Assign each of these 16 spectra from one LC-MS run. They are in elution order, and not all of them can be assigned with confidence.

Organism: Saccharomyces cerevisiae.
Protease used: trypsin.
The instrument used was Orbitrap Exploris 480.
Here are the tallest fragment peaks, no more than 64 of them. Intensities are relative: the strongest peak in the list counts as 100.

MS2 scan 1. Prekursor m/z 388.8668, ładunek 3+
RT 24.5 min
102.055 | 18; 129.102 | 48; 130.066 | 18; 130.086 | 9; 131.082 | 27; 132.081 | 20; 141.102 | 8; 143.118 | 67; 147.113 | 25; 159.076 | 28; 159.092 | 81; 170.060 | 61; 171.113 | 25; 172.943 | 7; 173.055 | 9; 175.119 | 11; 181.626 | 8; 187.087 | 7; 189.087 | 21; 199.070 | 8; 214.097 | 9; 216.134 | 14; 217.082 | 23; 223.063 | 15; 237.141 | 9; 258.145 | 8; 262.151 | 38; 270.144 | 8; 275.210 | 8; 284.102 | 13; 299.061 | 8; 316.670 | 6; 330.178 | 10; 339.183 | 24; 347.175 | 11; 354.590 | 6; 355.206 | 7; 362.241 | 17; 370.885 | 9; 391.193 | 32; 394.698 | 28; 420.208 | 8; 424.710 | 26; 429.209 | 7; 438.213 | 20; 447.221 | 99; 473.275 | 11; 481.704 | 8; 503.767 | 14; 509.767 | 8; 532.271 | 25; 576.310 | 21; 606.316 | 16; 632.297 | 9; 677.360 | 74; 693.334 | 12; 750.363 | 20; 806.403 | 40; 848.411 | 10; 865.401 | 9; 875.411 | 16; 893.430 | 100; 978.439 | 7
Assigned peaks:
  102.055 Imm-E
  131.082 a2
  143.118 GL-CO internal
  159.076 b2
  171.113 GL internal
  175.119 y1
  189.087 SE-CO internal
  199.070 SE-H2O internal
  217.082 SE internal
  258.145 GLS internal
  262.151 y2
  330.178 y5-H2O++
  339.183 y5++
  391.193 y3
  394.698 y6-H2O++
  438.213 y7-H2O++
  447.221 y7++
  503.767 y8++
  532.271 y9++
  576.310 y4
  677.360 y5
  806.403 y6
  875.411 y7-H2O
  893.430 y7
ID: TGLSETK(cam)ESR (0.75)
Precursor neutral mass: 1163.579 Da

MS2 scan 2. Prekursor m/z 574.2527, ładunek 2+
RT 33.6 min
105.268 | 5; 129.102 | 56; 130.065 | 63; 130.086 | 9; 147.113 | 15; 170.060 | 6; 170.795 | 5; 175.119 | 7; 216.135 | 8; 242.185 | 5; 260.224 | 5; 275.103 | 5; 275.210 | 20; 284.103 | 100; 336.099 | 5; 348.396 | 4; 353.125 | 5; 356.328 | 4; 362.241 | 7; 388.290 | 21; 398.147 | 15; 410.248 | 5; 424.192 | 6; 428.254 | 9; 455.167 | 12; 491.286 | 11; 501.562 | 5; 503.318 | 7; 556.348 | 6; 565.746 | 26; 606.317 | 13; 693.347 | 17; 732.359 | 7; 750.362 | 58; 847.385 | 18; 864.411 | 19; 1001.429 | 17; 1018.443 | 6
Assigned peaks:
  129.102 y1-H2O
  130.086 y1-NH3
  147.113 y1
  216.135 SK internal
  275.210 y2
  284.103 b2
  362.241 y3
  398.147 b3
  424.192 y8-NH3++
  455.167 b4
  491.286 y4
  565.746 parent-NH3++
  606.317 y5
  693.347 y6
  732.359 y7-H2O
  750.362 y7
  847.385 y8-NH3
  864.411 y8
ID: WN(-nh3)NGSDESKK (0.50); WNN(-nh3)GSDESKK (0.20)
Precursor neutral mass: 1146.491 Da

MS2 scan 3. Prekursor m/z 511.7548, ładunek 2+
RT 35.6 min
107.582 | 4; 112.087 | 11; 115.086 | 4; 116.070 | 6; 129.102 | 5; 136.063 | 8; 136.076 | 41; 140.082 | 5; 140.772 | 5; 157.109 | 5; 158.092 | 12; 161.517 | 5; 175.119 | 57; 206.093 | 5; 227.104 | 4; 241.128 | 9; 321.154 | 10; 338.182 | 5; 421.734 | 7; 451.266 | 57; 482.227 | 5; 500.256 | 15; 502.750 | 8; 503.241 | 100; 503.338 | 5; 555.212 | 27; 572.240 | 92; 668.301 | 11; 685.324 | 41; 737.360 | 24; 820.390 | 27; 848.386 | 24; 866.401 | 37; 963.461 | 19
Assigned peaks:
  112.087 Imm-R-NH3
  136.076 Imm-Y
  157.109 y1-H2O
  158.092 y1-NH3
  175.119 y1
  321.154 y2-NH3
  338.182 y2
  451.266 y3
  502.750 parent-H2O++
  503.241 parent-NH3++
  555.212 b5-NH3
  572.240 b5
  668.301 b6-NH3
  685.324 b6
  737.360 y6
  820.390 a7
  848.386 b7
  866.401 y7
ID: REGNDLYR (0.99)
Modifications: none; Chemical formula: C42H67N15O15; Theoretical neutral mass: 1021.4941 Da; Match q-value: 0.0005; Precursor neutral mass: 1021.495 Da; Peptide ends: one end was not made by the enzyme; Order not fixed by the main ion series: G3-D5

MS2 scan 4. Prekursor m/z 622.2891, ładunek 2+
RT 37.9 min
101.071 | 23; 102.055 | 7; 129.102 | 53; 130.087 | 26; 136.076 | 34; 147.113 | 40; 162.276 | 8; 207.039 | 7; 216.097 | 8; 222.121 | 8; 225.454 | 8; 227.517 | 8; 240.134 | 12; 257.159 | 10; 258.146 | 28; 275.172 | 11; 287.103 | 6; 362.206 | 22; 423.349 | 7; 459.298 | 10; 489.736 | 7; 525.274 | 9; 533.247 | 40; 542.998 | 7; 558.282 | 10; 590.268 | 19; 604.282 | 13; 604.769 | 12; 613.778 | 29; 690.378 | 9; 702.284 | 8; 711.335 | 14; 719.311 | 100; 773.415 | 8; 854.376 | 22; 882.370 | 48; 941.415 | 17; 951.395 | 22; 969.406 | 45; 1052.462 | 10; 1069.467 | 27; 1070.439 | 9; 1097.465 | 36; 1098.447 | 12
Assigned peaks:
  101.071 Imm-Q
  102.055 Imm-E
  129.102 y1-H2O
  130.087 y1-NH3
  136.076 Imm-Y
  147.113 y1
  216.097 SQ internal
  257.159 y2-H2O
  258.146 y2-NH3
  275.172 y2
  362.206 y3
  533.247 b4
  590.268 b5
  613.778 parent-NH3++
  702.284 b6-NH3
  711.335 y6
  719.311 b6
  854.376 a7
  882.370 b7
  941.415 a8
  951.395 b8-H2O
  969.406 b8
  1069.467 y9-H2O
  1070.439 y9-NH3
  1097.465 b9
ID: RFNN(deam)GEYSQK (0.98)
Modifications: deamidation on N4; Chemical formula: C53H78N16O19; Theoretical neutral mass: 1242.5629 Da; Precursor neutral mass: 1242.564 Da; Order not fixed by the main ion series: R1-N4

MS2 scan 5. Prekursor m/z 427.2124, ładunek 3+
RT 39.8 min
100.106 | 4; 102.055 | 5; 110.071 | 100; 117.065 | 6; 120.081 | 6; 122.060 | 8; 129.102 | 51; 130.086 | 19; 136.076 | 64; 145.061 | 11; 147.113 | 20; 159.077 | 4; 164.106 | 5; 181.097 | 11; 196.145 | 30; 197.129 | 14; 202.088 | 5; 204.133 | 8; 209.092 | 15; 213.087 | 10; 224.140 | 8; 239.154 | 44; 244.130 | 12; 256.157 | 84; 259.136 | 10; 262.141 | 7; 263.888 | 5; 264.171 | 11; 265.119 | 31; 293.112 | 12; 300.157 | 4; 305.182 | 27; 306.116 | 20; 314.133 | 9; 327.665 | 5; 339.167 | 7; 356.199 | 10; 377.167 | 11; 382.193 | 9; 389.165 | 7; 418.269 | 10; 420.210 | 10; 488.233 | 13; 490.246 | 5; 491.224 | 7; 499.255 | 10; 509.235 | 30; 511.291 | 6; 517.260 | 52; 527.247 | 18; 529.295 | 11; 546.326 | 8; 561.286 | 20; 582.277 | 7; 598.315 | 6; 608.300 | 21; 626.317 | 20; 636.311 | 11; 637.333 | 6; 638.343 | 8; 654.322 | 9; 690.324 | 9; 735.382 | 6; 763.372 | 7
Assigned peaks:
  110.071 Imm-H
  129.102 y1-H2O
  130.086 y1-NH3
  147.113 y1
  159.077 TG internal
  204.133 y2
  213.087 PD internal
  224.140 b2-H2O
  259.136 y5++
  305.182 y3
  314.133 PDT internal
  327.665 y6++
  339.167 b3
  382.193 b7++
  420.210 y4
  488.233 b9++
  499.255 y5-H2O
  509.235 b5-H2O
  517.260 y5
  527.247 b5
  608.300 b6-H2O
  626.317 b6
  636.311 y6-H2O
  654.322 y6
  735.382 y7-H2O
  763.372 b7
ID: QLD(-h2o)STVHPDTGK (0.45); QLDST(-h2o)VHPDTGK (0.20); QLDS(-h2o)TVHPDTGK (0.15)
Precursor neutral mass: 1278.615 Da

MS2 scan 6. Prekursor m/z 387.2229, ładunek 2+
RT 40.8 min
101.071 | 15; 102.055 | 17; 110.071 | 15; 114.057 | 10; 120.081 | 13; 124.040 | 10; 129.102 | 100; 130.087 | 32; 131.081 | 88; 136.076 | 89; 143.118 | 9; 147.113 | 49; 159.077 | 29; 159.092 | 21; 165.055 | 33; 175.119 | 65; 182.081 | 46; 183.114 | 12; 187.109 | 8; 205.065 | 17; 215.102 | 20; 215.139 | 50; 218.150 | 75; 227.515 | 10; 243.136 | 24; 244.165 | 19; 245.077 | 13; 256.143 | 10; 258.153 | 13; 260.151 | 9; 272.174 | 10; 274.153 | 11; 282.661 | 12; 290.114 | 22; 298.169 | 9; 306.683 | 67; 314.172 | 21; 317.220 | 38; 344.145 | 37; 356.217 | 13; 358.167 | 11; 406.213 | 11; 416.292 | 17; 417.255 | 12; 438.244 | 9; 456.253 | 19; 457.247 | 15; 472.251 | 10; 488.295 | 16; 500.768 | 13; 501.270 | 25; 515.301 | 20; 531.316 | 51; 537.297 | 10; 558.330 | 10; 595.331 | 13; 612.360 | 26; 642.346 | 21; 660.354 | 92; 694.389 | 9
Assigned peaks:
  102.055 Imm-E
  129.102 y1-H2O
  130.087 y1-NH3
  147.113 y1
  215.139 a2
  218.150 y2
  243.136 b2
  314.172 DVV internal
  317.220 y3
  344.145 EDV internal
  358.167 b3
  416.292 y4
  531.316 y5
  642.346 y6-H2O
  660.354 y6
ID: IEDVVAK (0.99)
Modifications: none; Chemical formula: C34H60N8O12; Theoretical neutral mass: 772.4331 Da; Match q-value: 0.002; Precursor neutral mass: 772.431 Da; Peptide ends: one end was not made by the enzyme; Order not fixed by the main ion series: none

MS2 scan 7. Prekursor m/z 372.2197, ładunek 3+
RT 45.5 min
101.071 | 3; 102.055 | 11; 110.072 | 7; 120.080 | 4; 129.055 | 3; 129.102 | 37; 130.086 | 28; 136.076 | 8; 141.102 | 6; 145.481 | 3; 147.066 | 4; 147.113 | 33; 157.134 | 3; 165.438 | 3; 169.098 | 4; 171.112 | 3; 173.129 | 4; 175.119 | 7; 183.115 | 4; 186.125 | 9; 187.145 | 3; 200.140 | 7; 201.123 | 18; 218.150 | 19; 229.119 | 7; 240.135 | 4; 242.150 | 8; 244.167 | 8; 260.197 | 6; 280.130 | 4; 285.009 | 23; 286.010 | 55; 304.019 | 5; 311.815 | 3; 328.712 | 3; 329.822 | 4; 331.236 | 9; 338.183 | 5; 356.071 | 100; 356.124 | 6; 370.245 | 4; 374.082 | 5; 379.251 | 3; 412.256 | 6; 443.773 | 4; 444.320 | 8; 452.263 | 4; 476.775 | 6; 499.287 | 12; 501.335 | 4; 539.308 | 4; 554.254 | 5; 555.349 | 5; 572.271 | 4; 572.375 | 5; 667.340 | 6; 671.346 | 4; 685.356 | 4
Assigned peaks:
  101.071 Imm-Q
  102.055 Imm-E
  129.102 y1-H2O
  130.086 y1-NH3
  147.113 y1
  200.140 y2-H2O
  201.123 a2
  218.150 y2
  229.119 b2
  331.236 y3
  379.251 y6++
  443.773 y7++
  444.320 y4
  499.287 y8-H2O++
  555.349 y5-NH3
  572.271 EEK(cam)Q internal
  572.375 y5
ID: VEEK(cam)QLLAK (0.75)
Precursor neutral mass: 1113.637 Da

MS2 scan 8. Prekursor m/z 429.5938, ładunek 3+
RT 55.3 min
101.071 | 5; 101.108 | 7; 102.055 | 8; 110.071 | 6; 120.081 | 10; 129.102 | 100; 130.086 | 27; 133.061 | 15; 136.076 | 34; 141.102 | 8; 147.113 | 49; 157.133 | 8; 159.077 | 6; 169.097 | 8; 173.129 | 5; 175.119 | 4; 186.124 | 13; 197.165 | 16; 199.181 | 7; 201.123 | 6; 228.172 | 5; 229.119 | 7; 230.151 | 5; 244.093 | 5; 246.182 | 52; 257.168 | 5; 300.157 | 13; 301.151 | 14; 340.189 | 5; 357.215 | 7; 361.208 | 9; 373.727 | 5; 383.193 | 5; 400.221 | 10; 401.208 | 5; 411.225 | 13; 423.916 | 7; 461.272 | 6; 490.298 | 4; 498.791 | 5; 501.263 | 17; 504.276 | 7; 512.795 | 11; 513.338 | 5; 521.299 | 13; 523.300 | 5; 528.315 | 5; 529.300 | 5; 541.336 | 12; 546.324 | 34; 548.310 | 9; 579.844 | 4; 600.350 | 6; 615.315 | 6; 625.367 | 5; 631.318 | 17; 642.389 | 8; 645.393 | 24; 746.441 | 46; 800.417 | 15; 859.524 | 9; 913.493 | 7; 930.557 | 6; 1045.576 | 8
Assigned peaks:
  101.108 a1
  129.102 y1-H2O
  130.086 y1-NH3
  147.113 y1
  173.129 TV-CO internal
  201.123 TV internal
  228.172 y2-H2O
  229.119 ID internal
  246.182 y2
  300.157 IDA internal
  301.151 K(cam)D internal
  340.189 b3-NH3
  357.215 b3
  361.208 y3
  373.727 y6++
  400.221 VK(cam)D internal
  411.225 b4-NH3
  423.916 parent-NH3+++
  512.795 b9-NH3++
  513.338 a5
  521.299 b9++
  523.300 y9++
  528.315 y4-H2O
  529.300 y4-NH3
  541.336 b5
  546.324 y4
  579.844 y10++
  625.367 b6-NH3
  642.389 b6
  645.393 y5
  746.441 y6
  859.524 y7
  930.557 y8
  1045.576 y9
ID: KIDAITVK(cam)DVK (0.70)
Precursor neutral mass: 1285.760 Da

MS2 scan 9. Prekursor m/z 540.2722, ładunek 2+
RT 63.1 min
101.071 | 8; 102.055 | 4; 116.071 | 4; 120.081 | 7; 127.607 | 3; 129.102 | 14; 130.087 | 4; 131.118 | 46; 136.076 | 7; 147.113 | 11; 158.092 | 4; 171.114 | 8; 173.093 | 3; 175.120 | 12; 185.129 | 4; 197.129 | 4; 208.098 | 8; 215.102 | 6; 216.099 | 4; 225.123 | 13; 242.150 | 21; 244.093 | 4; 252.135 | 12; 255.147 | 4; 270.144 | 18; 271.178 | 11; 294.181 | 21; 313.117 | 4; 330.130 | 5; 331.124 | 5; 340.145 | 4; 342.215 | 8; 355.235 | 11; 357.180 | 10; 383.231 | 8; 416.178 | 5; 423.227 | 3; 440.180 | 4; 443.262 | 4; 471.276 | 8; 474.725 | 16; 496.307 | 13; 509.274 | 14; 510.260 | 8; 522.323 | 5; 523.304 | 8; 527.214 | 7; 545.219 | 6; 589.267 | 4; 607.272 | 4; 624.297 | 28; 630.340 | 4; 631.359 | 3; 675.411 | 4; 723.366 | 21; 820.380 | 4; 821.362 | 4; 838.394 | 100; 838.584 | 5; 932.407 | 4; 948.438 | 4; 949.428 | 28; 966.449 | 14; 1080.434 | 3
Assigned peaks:
  101.071 Imm-Q
  120.081 Imm-F
  129.102 y1-H2O
  130.087 y1-NH3
  147.113 y1
  215.102 DV internal
  216.099 QD-CO internal
  225.123 b2-NH3
  242.150 b2
  244.093 QD internal
  294.181 y2
  331.124 NSQ(deam) internal
  357.180 b3
  416.178 DVNS internal
  423.227 y3
  474.725 y8-H2O++
  510.260 y4
  607.272 y5-NH3
  624.297 y5
  723.366 y6
  820.380 y7-H2O
  821.362 y7-NH3
  838.394 y7
  948.438 y8-H2O
  949.428 y8-NH3
  966.449 y8
ID: LQDVNSQ(deam)FK (0.85); LQDVN(deam)SQFK (0.10)
Modifications: deamidation on Q7; Chemical formula: C47H74N12O17; Theoretical neutral mass: 1078.5295 Da; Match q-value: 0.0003; Precursor neutral mass: 1078.530 Da; Order not fixed by the main ion series: none

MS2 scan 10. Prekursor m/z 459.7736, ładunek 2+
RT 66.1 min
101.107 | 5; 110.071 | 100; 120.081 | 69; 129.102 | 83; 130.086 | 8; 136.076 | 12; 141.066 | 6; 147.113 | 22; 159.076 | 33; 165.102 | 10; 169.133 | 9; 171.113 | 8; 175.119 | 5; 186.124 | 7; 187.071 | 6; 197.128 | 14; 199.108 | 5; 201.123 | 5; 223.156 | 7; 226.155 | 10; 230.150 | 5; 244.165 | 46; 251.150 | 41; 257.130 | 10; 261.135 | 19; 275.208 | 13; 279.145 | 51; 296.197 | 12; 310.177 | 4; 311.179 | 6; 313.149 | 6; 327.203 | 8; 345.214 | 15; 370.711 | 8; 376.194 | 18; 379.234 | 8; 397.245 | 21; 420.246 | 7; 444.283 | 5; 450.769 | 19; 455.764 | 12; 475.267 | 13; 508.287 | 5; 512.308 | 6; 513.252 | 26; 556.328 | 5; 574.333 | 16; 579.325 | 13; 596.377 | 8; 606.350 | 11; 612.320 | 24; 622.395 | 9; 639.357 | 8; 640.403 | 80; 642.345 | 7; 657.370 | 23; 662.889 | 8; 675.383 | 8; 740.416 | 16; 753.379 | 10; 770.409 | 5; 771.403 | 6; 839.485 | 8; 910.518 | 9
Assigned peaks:
  101.107 Imm-K
  110.071 Imm-H
  129.102 y1-H2O
  130.086 y1-NH3
  147.113 y1
  169.133 PV-CO internal
  171.113 TP-CO internal
  197.128 PV internal
  199.108 TP internal
  201.123 VT internal
  226.155 y2-H2O
  244.165 y2
  251.150 a2
  261.135 b2-H2O
  279.145 b2
  296.197 PVV internal
  327.203 y3-H2O
  345.214 y3
  376.194 b3
  397.245 PVVT internal
  444.283 y4
  450.769 parent-H2O++
  475.267 b4
  556.328 b5-H2O
  574.333 b5
  622.395 y6-H2O
  640.403 y6
  657.370 b6-H2O
  675.383 b6
ID: (fo)-LHPVVTPK (0.80)
Precursor neutral mass: 917.533 Da

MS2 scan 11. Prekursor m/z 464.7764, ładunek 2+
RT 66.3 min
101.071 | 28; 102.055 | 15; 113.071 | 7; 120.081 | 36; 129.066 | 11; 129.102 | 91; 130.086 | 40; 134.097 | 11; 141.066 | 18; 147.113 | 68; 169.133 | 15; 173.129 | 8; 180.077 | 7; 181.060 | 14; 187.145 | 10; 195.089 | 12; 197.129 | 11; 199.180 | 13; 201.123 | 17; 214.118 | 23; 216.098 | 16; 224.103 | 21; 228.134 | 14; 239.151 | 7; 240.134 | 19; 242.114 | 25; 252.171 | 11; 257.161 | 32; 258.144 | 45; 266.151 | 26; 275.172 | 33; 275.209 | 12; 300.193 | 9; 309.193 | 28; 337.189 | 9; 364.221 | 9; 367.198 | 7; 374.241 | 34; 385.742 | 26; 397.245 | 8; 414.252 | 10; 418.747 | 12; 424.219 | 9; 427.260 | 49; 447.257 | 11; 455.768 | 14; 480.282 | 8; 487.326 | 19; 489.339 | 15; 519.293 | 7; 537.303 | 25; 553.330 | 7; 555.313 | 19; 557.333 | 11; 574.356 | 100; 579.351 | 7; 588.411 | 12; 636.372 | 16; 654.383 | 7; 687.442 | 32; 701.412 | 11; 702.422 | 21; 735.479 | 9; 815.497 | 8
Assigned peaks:
  101.071 Imm-Q
  113.071 a2
  129.102 y1-H2O
  130.086 y1-NH3
  141.066 b2
  147.113 y1
  173.129 LS-CO internal
  201.123 LS internal
  214.118 a3
  224.103 b3-H2O
  228.134 VQ internal
  242.114 b3
  257.161 y2-H2O
  258.144 y2-NH3
  275.172 y2
  300.193 SLV internal
  337.189 b4-H2O
  374.241 y3
  385.742 y7-H2O++
  424.219 b5-H2O
  427.260 y8-H2O++
  455.768 parent-H2O++
  487.326 y4
  537.303 b6-H2O
  555.313 b6
  557.333 y5-NH3
  574.356 y5
  636.372 b7-H2O
  654.383 b7
  687.442 y6
ID: GT(-h2o)TLSLVQK (0.60); GTT(-h2o)LSLVQK (0.30)
Precursor neutral mass: 927.538 Da

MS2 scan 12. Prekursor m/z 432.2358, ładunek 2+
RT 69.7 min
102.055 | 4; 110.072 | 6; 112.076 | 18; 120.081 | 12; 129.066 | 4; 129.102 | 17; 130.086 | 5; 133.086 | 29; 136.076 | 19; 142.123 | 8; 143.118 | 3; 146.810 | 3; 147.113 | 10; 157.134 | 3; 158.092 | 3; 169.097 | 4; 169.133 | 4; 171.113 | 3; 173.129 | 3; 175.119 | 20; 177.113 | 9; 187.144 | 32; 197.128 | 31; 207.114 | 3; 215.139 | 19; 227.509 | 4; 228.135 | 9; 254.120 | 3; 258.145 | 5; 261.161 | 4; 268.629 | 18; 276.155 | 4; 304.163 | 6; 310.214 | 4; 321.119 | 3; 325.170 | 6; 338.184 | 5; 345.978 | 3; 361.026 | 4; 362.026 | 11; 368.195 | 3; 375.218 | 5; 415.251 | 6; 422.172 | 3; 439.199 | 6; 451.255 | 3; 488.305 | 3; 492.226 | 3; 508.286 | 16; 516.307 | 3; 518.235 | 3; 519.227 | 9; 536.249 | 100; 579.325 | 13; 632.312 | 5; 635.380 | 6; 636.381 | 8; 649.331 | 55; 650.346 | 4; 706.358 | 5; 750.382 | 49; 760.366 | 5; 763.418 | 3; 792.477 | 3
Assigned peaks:
  158.092 y1-NH3
  175.119 y1
  187.144 a2
  197.128 b2-H2O
  215.139 b2
  268.629 y4++
  310.214 b3-H2O
  321.119 y2-NH3
  325.170 y5++
  422.172 y3-NH3
  439.199 y3
  518.235 y4-H2O
  519.227 y4-NH3
  536.249 y4
  632.312 y5-NH3
  649.331 y5
  750.382 y6
ID: ITLPTM(diox)R (0.90)
Modifications: dioxidation on M6; Chemical formula: C36H66N10O12S; Theoretical neutral mass: 862.4582 Da; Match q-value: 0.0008; Precursor neutral mass: 862.457 Da; Order not fixed by the main ion series: T5-M6

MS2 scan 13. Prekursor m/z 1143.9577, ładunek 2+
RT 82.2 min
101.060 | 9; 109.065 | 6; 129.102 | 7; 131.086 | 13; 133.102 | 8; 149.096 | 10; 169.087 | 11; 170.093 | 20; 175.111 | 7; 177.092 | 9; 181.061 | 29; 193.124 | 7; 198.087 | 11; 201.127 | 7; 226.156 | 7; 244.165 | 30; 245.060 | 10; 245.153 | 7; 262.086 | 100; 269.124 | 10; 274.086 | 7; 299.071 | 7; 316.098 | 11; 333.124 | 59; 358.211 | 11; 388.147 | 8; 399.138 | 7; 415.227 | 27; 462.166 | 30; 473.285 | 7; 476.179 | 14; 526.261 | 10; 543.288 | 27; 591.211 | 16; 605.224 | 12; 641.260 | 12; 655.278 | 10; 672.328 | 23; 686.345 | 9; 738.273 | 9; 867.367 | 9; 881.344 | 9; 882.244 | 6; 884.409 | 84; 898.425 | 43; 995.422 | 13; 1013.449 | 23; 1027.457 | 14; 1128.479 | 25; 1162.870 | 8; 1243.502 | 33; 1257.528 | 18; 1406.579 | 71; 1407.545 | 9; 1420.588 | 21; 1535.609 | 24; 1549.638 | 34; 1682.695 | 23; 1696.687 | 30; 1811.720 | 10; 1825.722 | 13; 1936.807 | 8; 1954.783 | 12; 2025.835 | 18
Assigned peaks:
  129.102 y1-H2O
  198.087 b2-CH4SO
  226.156 y2-H2O
  244.165 y2
  245.060 b2-NH3
  262.086 b2
  269.124 b3-CH4SO
  316.098 b3-NH3
  333.124 b3
  358.211 y3
  415.227 y4
  462.166 b4
  526.261 y5-NH3
  543.288 y5
  591.211 b5
  672.328 y6
  738.273 b6
  881.344 b7
  884.409 y8
  1013.449 y9
  1128.479 y10
  1243.502 y11
  1406.579 y12
  1549.638 y13
  1696.687 y14
  1825.722 y15
  1936.807 y16-H2O
  1954.783 y16
  2025.835 y17
ID: NM(ox)AEEFE(me)YDDEPDEQGNPK (0.45); NM(ox)AE(me)EFEYDDEPDEQGNPK (0.25); NM(ox)AEE(me)FEYDDEPDEQGNPK (0.10); NM(ox)AEEFEYD(me)DEPDEQGNPK (0.05)
Precursor neutral mass: 2285.901 Da

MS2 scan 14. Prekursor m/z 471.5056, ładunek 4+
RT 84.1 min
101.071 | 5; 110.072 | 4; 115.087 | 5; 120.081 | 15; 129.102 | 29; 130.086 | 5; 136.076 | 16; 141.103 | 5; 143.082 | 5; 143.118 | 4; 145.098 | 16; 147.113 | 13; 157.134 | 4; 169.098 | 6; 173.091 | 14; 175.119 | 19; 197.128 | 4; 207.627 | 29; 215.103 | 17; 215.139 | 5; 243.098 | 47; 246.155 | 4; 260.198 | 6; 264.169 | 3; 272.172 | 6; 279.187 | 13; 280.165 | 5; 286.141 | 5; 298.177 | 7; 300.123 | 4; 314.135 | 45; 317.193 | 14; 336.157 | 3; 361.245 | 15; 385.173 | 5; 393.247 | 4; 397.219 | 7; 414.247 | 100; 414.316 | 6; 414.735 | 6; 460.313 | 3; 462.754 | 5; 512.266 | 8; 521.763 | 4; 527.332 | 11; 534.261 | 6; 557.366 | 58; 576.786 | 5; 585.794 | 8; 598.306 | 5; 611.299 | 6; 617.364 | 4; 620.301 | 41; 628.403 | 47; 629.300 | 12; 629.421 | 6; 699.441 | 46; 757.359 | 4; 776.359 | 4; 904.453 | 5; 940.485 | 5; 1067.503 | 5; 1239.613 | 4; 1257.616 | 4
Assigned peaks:
  110.072 Imm-H
  120.081 Imm-F
  145.098 a2
  173.091 b2
  175.119 y1
  207.627 y4++
  246.155 y2
  264.169 y5++
  317.193 y3
  397.219 y4-NH3
  414.247 y4
  512.266 b9-H2O++
  527.332 y5
  576.786 b10-H2O++
  585.794 b10++
  620.301 b11-H2O++
  629.300 b11++
  940.485 b8
  1239.613 b11-H2O
  1257.616 b11
ID: TAFKPH(ox)ELTESVLPAAR (0.45); TAFKP(ox)HELTESVLPAAR (0.20)
Precursor neutral mass: 1881.993 Da

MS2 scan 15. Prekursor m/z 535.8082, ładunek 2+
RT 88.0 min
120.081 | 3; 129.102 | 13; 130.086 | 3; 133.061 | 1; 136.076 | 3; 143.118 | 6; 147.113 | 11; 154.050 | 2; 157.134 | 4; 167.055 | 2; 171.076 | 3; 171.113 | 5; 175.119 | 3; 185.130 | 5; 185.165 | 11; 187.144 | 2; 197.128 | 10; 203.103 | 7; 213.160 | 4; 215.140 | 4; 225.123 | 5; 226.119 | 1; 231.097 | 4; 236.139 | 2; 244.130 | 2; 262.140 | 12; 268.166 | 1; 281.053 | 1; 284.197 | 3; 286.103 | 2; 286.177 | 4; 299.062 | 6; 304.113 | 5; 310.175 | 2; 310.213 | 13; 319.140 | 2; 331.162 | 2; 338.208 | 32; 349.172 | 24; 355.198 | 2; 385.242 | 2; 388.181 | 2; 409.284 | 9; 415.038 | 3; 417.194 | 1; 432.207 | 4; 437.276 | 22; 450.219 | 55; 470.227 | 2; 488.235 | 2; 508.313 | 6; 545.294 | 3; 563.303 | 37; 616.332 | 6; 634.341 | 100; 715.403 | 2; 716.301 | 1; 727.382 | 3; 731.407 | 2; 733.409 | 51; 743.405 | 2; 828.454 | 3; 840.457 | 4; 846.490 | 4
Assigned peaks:
  129.102 y1-H2O
  130.086 y1-NH3
  143.118 VA-CO internal
  147.113 y1
  157.134 AI-CO internal
  171.113 VA internal
  185.130 AI internal
  185.165 IV-CO internal
  187.144 IT-CO internal
  197.128 a2
  213.160 IV internal
  215.140 IT internal
  225.123 b2
  244.130 y2-H2O
  262.140 y2
  268.166 AIT-H2O internal
  284.197 IVA internal
  286.103 TSD-H2O internal
  286.177 AIT internal
  304.113 TSD internal
  310.213 a3
  331.162 y3-H2O
  338.208 b3
  349.172 y3
  385.242 VAIT internal
  409.284 a4
  417.194 ITSD internal
  432.207 y4-H2O
  437.276 b4
  450.219 y4
  508.313 b5
  545.294 y5-H2O
  563.303 y5
  616.332 y6-H2O
  634.341 y6
  715.403 y7-H2O
  733.409 y7
  846.490 y8
ID: (pyro)-ELIVAITSDK (0.75)
Precursor neutral mass: 1069.602 Da

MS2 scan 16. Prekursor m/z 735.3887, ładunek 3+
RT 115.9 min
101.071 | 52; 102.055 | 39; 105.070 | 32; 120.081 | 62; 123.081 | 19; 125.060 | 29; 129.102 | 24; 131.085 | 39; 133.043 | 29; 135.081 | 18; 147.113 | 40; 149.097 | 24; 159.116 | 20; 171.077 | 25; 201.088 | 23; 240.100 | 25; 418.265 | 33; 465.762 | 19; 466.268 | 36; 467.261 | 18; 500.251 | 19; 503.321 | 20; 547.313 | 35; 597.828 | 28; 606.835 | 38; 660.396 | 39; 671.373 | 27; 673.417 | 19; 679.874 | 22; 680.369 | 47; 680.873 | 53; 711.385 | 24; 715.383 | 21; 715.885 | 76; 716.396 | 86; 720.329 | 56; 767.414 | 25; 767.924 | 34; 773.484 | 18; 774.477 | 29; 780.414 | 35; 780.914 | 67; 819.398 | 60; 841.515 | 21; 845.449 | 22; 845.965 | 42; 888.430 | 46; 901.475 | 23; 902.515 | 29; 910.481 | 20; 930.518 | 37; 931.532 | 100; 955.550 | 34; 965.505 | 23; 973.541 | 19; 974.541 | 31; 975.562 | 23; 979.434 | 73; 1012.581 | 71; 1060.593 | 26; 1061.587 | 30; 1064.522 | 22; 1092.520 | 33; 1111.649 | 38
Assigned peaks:
  129.102 y1-H2O
  133.043 Imm-C(cam)
  147.113 y1
  503.321 y5
  547.313 y13-H2O++
  673.417 y7
  720.329 b6
  819.398 b7
  841.515 y9
  955.550 y11
  979.434 b8
  1012.581 y12
  1064.522 a9
  1092.520 b9
  1111.649 y13
ID: ARDYVDVC(cam)IVGGGPAGLATAIK isolated at M+1 (0.90)
Modifications: carbamidomethylation on C8; Chemical formula: C96H159N27O30S; Theoretical neutral mass: 2202.1467 Da; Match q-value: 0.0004; Precursor neutral mass: 2203.144 Da (M+1 peak); Order not fixed by the main ion series: A1-D6, P14-A15, G16-L17, A18-I21